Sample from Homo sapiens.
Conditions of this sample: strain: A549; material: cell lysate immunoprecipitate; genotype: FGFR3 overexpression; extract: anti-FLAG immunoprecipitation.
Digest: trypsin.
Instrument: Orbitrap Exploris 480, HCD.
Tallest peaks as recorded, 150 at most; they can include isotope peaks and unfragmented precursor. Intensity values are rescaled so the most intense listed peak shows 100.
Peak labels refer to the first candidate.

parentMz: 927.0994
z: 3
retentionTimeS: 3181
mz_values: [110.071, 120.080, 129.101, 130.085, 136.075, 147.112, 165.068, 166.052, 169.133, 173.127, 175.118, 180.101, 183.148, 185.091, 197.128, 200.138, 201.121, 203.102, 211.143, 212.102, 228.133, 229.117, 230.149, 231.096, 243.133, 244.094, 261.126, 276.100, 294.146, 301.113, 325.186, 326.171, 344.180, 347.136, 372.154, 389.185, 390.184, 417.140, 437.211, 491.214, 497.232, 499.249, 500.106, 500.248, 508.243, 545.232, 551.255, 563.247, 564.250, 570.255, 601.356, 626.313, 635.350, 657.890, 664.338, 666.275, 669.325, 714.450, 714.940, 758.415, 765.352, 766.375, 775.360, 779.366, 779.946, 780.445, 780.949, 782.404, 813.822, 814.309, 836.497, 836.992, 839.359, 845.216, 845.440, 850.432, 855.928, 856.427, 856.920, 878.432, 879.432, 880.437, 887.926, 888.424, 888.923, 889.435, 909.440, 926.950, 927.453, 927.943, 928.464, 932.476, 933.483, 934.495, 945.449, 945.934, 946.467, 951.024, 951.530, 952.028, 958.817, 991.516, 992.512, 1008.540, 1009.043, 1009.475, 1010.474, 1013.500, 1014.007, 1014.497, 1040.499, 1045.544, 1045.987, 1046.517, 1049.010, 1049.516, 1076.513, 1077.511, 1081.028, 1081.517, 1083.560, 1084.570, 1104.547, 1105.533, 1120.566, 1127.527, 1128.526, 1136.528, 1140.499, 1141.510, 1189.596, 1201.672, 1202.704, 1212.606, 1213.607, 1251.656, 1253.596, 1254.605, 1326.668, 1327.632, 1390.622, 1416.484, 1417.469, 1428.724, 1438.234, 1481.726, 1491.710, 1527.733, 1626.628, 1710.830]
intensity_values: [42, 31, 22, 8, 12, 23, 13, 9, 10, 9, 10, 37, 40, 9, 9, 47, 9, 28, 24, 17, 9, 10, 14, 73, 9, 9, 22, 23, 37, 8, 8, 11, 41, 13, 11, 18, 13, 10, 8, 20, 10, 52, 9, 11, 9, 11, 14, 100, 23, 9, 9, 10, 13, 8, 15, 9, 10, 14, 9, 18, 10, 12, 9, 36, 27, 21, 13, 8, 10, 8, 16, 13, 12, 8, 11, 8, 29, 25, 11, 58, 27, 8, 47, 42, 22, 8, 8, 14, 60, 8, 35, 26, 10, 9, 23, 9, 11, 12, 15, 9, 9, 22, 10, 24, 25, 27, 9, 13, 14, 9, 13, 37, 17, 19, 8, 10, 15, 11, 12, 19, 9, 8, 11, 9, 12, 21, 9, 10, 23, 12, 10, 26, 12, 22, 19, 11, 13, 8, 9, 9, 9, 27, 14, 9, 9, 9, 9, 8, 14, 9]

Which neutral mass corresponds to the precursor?
The value is 2778.276 Da, the product of (m/z − 1.00728) and 3.

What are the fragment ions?
  110.071 Imm-H
  120.080 Imm-F
  129.101 y1-H2O
  130.085 y1-NH3
  147.112 y1
  203.102 a2
  230.149 y2-CH4SO
  231.096 b2
  294.146 y2
  326.171 b3-H2O
  344.180 b3
  347.136 int. M[+15.9949]QA
  389.185 int. LM[+15.9949]Q
  417.140 int. PGDM[+15.9949]
  491.214 b4
  499.249 y5-CH4SO
  500.248 y5-CH4SO M+1
  545.232 y5-H2O
  563.247 y5
  564.250 y5 M+1
  626.313 b6-CH4SO
  635.350 int. PSVTHL
  775.360 y7-CH4SO
  839.359 y7
  855.928 y16-CH4SO++
  856.427 y16-CH4SO++ M+1
  887.926 y16++
  888.424 y16++ M+1
  888.923 y16++ M+2
  945.449 y17++
  1009.475 y9
  1010.474 y9 M+1
  1049.010 y20-CH4SO++
  1049.516 y20-CH4SO++ M+1
  1081.028 y20++
  1136.528 y21-NH3++
  1140.499 y10
  1141.510 y10 M+1
  1253.596 y11
  1254.605 y11 M+1
  1491.710 y13

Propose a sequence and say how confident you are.
TELM[+15.9949]QASLDPSVTHLMGLFEPGDM[+15.9949]K, probability 0.99

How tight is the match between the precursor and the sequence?
The calculated m/z equals 927.1044; accordingly, the error equals -5.4 ppm.

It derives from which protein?
Alkaline phosphatase, placental type (ALPP, P05187), residues 273 to 297.

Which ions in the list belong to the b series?
b2, b3 and b4.